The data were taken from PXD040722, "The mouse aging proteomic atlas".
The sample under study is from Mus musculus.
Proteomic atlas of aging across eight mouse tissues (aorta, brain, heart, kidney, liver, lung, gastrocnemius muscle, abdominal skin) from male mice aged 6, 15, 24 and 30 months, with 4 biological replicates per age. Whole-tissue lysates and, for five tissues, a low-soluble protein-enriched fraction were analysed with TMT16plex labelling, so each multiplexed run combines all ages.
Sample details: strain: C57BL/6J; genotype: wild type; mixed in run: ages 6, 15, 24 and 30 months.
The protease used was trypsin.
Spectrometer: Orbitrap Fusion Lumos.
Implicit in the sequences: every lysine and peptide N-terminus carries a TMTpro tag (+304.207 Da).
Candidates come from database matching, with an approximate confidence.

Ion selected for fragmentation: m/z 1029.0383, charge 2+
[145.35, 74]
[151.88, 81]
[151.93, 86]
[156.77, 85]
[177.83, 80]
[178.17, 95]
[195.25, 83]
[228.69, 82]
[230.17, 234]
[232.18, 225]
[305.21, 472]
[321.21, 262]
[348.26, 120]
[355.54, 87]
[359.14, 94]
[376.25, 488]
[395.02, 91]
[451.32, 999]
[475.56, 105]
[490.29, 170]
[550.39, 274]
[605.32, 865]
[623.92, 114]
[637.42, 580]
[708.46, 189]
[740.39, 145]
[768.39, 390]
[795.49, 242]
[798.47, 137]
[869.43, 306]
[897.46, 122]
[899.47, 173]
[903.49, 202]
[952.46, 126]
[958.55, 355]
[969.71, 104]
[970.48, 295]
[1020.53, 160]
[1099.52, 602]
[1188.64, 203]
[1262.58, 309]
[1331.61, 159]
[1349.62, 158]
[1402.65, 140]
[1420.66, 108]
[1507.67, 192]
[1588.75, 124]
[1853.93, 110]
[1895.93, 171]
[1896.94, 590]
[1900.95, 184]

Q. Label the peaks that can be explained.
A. 305.21 cleaved tag, 348.26 a1, 376.25 b1, 451.32 y1, 490.29 b2, 550.39 y2, 605.32 b3, 637.42 y3, 708.46 y4, 740.39 a4, 768.39 b4, 795.49 y5, 869.43 b5, 952.46 b6-H2O, 958.55 y6, 970.48 b6, 1020.53 precursor-NH3(2+), 1099.52 b7, 1188.64 y8, 1262.58 b8, 1331.61 b9-H2O, 1349.62 b9, 1402.65 b10-H2O, 1420.66 b10, 1588.75 b12-H2O

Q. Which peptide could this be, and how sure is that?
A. ANDYTTEYSASVK 0.99

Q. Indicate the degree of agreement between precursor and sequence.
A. Calculated m/z: 1029.0378; error: +0.5 ppm.

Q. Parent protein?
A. Ig heavy chain V regions TEPC 15/S107/HPCM1/HPCM2/HPCM3 (P01787), residues 55 to 67; the same sequence is also encoded elsewhere (other genes: 6).

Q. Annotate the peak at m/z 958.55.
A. m/z 958.55 is assigned as y6, that is, the last 6 residues (YSASVK), charge 1+.

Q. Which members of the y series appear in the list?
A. y1, y2, y3, y4, y5, y6 and y8.